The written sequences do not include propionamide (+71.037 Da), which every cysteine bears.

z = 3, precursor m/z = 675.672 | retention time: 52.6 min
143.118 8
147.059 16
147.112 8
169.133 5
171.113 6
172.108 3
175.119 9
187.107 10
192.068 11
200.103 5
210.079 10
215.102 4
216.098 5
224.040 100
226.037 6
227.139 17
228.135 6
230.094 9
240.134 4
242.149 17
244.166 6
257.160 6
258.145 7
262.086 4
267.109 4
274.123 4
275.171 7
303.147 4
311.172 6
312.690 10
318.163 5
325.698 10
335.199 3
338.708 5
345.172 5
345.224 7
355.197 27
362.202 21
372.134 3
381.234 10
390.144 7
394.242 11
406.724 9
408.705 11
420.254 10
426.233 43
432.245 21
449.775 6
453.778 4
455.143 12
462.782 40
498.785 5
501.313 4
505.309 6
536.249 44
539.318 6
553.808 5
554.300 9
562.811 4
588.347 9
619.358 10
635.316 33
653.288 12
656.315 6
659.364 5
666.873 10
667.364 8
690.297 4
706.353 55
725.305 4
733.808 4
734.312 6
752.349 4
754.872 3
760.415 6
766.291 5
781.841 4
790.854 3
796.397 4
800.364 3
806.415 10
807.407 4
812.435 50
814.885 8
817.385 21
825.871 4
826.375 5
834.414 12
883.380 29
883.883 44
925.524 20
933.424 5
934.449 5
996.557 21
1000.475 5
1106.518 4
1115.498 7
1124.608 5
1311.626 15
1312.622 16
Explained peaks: 147.112 -> y1 +K, 335.199 -> y3 +TS, 432.245 -> y4 +P, 659.364 -> y6 +NL, 760.415 -> y7 +T, 934.449 -> y8 +C, 1106.518 -> y10 +GD, 806.415 -> b7, 318.163 -> y3-NH3
Matches:
- KYPNVFGIGDCTNLPTSK | 90%
Formula: C90H141N23O28S; Cleavages seen: 8 of 17; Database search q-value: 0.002; Protein match: Sulfide:quinone oxidoreductase, mitochondrial (Sqor, Q9R112); Protein positions: 327-344; Organism: Mus musculus; Stretches of unproven order: K1-G7, G9-D10, N13-L14, T16-S17

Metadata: In terms of species, the sample is from Mus musculus. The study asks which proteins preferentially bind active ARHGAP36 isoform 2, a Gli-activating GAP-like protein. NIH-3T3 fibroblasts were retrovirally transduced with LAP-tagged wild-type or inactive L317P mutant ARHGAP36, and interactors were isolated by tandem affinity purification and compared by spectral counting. Experimental condition: strain: NIH-3T3; material: fibroblast cells; treatment: retroviral transduction of ARHGAP36-LAP; time: 24 hours after transduction; medium: DMEM with 10% calf serum; extract: LAP tandem affinity purification (anti-GFP and S-protein beads), on-bead digest. Peptides were produced with trypsin as the protease.